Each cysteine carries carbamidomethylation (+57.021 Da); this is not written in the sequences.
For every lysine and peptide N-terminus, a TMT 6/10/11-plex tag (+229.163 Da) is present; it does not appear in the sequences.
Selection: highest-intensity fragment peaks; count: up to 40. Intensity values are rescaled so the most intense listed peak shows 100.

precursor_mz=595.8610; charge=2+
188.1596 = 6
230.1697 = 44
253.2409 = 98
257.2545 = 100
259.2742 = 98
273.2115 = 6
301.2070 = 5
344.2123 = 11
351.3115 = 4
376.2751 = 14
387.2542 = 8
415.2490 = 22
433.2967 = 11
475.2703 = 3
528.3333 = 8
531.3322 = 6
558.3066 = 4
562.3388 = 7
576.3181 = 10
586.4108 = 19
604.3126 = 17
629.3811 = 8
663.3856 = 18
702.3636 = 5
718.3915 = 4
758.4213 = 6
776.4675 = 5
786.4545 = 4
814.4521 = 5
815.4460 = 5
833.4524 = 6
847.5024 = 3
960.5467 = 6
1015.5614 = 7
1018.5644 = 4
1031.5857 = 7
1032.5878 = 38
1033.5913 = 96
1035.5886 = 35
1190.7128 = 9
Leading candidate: NAITEGK, probability 98%
Modified residues: only the fixed ones; Molecular formula: C46[13C]8H93N11[15N]2O16; Calculated monoisotopic mass: 1189.7072 Da; Precursor neutral mass: 1189.707 Da
What each peak is: 376.28 (y1), 433.30 (y2), 562.34 (y3), 663.39 (y4), 776.47 (y5), 847.50 (y6), 344.21 (b1), 415.25 (b2), 528.33 (b3), 629.38 (b4), 758.42 (b5), 815.45 (b6), 387.25 (a2), 1190.71 (parent), 230.17 (cleaved tag)

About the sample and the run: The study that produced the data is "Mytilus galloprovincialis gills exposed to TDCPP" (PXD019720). Derived from Mytilus galloprovincialis. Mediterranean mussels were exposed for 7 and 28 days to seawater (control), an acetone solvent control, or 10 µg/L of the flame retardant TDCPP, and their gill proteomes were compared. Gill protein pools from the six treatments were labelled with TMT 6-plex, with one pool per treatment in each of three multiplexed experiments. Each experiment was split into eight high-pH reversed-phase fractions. The sample: run type: fraction series; material: gills; mixed conditions: control, solvent control (acetone) and TDCPP 10 µg/L at 7 and 28 days; extract: high pH reversed-phase peptide fraction; fraction: fraction 4. Protease: trypsin. The measurements were made on LTQ Orbitrap Elite.